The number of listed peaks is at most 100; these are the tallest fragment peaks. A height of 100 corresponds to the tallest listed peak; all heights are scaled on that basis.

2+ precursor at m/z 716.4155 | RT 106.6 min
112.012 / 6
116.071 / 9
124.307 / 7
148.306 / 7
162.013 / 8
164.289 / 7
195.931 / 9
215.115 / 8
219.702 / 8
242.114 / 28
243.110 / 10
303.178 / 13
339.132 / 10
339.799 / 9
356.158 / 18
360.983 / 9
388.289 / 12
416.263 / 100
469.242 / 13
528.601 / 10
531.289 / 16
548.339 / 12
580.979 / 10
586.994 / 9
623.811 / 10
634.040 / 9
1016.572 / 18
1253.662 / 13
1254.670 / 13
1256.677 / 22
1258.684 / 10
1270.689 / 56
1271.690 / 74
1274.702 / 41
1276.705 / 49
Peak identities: y3 303.18; y4 416.26; y5 531.29; b2 242.11; b3 356.16; b4 469.24; b6 1016.57; y2-NH3 215.12; b3-NH3 339.13
Potential peptides:
- [Acetyl]-AQNLK[TMTpro]DLAGR 99%
PTMs: acetylation on the N-terminus and a TMTpro tag on K5 | Chemical formula: C55[13C]7H107N17[15N]2O19 | Precursor error: -0.1 ppm | Organism: Mus musculus | Observed mass: 1430.816 Da

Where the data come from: Sampled organism(s): Mus musculus. Sample details: strain: Ts65Dn x B6C3F1 offspring; material: cerebral cortex synaptic fraction; extract: Triton-insoluble synaptic fraction. Enzyme used for proteolysis: trypsin. For these measurements the instrument was Orbitrap Fusion.